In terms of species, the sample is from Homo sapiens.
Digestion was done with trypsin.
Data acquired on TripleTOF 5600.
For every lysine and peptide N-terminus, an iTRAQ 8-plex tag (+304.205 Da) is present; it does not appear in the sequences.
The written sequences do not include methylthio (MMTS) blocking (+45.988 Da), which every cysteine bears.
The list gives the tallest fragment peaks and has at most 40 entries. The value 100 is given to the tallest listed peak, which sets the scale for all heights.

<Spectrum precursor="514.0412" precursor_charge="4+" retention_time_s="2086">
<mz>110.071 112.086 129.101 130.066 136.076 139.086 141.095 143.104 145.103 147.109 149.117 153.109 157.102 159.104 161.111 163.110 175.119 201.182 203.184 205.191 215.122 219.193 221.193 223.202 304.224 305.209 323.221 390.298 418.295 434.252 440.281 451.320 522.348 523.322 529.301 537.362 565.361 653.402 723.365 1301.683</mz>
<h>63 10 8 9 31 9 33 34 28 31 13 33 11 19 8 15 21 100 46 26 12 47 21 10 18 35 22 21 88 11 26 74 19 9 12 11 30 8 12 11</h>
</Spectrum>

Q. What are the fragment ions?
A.
mz,ion
418.295,b1
451.320,y1
110.071,imm. H
305.209,cleaved tag
565.361,b2
390.298,a1
522.348,y2
1301.683,b8
537.362,a2
112.086,imm. R-NH3
523.322,y6++
653.402,y3

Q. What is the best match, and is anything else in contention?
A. IFVNDDRHVMAK
Conf.: almost certain

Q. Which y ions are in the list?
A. y1, y2, y3 and y6.

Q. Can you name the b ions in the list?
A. b1, b2 and b8.

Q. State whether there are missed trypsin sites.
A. Yes, 1: after R7.